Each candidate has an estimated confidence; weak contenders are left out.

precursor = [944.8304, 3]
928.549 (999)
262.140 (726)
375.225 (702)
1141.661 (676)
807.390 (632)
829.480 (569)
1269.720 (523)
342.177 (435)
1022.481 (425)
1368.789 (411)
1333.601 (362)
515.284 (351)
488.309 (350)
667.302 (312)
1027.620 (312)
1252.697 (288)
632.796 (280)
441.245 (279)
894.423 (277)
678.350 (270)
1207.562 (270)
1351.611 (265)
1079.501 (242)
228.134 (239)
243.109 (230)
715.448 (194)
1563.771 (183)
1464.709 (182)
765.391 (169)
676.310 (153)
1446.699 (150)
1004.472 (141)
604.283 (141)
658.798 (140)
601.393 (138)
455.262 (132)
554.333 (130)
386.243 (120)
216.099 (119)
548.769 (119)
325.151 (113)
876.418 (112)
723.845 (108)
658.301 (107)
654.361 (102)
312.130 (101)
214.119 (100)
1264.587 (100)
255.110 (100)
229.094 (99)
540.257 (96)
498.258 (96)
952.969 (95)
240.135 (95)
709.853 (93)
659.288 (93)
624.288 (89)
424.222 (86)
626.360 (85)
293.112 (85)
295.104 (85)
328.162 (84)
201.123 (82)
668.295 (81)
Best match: K[+57.0215]SLEYESQGQGSIVQNVVNNLIIDK, moderate, 65% / [+57.0215]-KSLEYESQGQGSIVQNVVNNLIIDK, very low, 10%
Same sequence; the site is what is uncertain.
Peak labels for the leading candidate:
928.549 (999) <y8>
262.140 (726) <y2>
375.225 (702) <y3>
1141.661 (676) <y10>
807.390 (632) <b6>
829.480 (569) <y7>
1269.720 (523) <y11>
342.177 (435) <int(VQN)>
1022.481 (425) <b8>
1368.789 (411) <y12>
1333.601 (362) <b12-H2O>
515.284 (351) <b4>
488.309 (350) <y4>
667.302 (312) <b12-H2O++>
1027.620 (312) <y9>
1252.697 (288) <y11-NH3>
632.796 (280) <b11++>
441.245 (279) <int(VQNV)>
894.423 (277) <b7>
678.350 (270) <b5>
1207.562 (270) <b10>
1351.611 (265) <b12>
1079.501 (242) <b9>
228.134 (239) <int(VQ)>
243.109 (230) <int(QN)>
715.448 (194) <none>
1563.771 (183) <b14>
1464.709 (182) <b13>
765.391 (169) <none>
676.310 (153) <b12++>
1446.699 (150) <b13-H2O>
1004.472 (141) <b8-H2O>
604.283 (141) <b10++>
658.798 (140) <none>
601.393 (138) <y5>
455.262 (132) <int(IVQN)>
554.333 (130) <none>
386.243 (120) <b3>
216.099 (119) <int(SQ)>
548.769 (119) <none>
325.151 (113) <none>
876.418 (112) <b7-H2O>
723.845 (108) <b13-H2O++>
658.301 (107) <none>
654.361 (102) <none>
312.130 (101) <none>
214.119 (100) <int(NV)>
1264.587 (100) <b11>
255.110 (100) <none>
229.094 (99) <int(NN)>
540.257 (96) <b9++>
498.258 (96) <b4-NH3>
952.969 (95) <b17++>
240.135 (95) <none>
709.853 (93) <none>
659.288 (93) <none>
624.288 (89) <b11-NH3++>
424.222 (86) <none>
626.360 (85) <y11-H2O++>
293.112 (85) <int(EY)>
295.104 (85) <none>
328.162 (84) <int(VNN)>
201.123 (82) <int(SL)>
668.295 (81) <none>

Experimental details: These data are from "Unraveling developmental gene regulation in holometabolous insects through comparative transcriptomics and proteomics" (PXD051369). The sample was sourced from Bombyx mori. The sample: material: whole animal; time: egg, freshly laid (white); stage: egg. Enzymatic digestion was performed using trypsin. Acquisition details: instrument Orbitrap Exploris 480, fragmentation HCD.